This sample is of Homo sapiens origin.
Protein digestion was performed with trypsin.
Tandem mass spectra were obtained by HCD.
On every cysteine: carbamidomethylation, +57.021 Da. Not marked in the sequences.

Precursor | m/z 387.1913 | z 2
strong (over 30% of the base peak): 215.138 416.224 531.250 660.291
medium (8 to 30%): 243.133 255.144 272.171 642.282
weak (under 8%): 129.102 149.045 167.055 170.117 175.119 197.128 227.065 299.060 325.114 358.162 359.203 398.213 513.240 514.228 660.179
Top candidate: LEDGSPR
Reliability: 99%
Modified residues: none
Chemical formula: C31H52N10O13
Intensity explained: 93%
Bonds covered: 6 of 6
Peak labels: 175.12 y1, 215.14 a2, 243.13 b2, 255.14 y2-NH3, 272.17 y2, 358.16 b3, 359.20 y3, 398.21 y4-H2O, 416.22 y4, 513.24 y5-H2O, 514.23 y5-NH3, 531.25 y5, 642.28 y6-H2O, 660.29 y6